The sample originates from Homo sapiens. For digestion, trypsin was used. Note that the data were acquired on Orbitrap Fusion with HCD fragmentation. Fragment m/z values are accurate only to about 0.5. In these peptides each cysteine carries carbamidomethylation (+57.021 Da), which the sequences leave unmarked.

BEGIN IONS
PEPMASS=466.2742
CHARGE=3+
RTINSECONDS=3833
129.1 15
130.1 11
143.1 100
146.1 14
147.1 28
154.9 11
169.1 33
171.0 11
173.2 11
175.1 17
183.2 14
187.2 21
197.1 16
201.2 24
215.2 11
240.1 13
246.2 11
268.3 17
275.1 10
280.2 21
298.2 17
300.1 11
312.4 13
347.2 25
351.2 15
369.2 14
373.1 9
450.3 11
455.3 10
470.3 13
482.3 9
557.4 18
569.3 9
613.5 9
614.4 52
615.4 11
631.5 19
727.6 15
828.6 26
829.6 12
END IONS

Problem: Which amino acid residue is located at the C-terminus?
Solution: K, that is, lysine.

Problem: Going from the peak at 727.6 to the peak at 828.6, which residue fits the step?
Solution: The distance between the peaks is 101.0, which fits the residue mass of threonine (T), 101.0.

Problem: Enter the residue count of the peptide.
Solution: It contains 14 residues.

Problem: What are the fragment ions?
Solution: y1+ = 147.1, y2+ = 246.2, y3+ = 347.2, y5+ = 557.4, y6+ = 614.4, y7+ = 727.6, y8+ = 828.6, b5+ = 470.3, b6+ = 569.3, y1-H2O+ = 129.1, a2+ = 143.1, y6+ 13C = 615.4, y8+ 13C = 829.6

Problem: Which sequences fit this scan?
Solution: GLSDPVTIGPITVK, confident, 99%

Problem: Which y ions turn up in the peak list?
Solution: y1, y2, y3, y5, y6, y7 and y8.

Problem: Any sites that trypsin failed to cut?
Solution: The peptide contains none.